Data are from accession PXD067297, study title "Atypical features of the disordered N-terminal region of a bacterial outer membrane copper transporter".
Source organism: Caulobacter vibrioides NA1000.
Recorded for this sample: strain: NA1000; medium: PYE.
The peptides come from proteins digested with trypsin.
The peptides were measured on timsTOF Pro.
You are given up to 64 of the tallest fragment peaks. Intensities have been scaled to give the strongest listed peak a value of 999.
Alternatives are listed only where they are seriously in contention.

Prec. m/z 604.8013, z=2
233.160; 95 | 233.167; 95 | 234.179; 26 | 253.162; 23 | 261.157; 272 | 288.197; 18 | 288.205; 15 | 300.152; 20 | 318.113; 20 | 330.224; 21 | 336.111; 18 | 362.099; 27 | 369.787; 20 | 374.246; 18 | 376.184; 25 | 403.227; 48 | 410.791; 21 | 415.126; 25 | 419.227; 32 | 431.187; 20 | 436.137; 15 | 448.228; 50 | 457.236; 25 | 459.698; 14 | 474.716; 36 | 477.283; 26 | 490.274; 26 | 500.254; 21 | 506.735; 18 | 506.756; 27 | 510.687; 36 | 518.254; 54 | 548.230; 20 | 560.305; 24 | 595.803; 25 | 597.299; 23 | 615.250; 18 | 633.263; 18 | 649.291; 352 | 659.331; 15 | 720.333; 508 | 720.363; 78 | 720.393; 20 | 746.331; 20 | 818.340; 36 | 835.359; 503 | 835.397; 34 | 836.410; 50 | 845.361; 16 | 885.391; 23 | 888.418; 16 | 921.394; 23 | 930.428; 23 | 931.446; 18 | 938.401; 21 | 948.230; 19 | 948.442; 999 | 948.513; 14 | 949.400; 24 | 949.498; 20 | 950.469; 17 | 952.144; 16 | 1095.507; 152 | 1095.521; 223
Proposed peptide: IFLDAMDDLR - 99%
Mods: none; Calculated monoisotopic mass: 1207.5907 Da; Backbone bonds with an ion: 8 of 9; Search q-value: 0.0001; From protein: DUF1353 domain-containing protein (CCNA_00582, A0A0H3C5T5); Taxon: Caulobacter vibrioides
Ion assignments: [(233.167, "a2"), (261.157, "b2"), (288.205, "y2"), (300.152, "int LDA"), (362.099, "int MDD"), (374.246, "b3"), (376.184, "int FLD"), (403.227, "y3"), (474.716, "y8 2+"), (518.254, "y4"), (560.305, "b5"), (595.803, "prec-H2O 2+"), (649.291, "y5"), (720.333, "y6"), (818.340, "y7-NH3"), (835.359, "y7"), (921.394, "b8"), (930.428, "y8-H2O"), (948.442, "y8"), (1095.507, "y9")]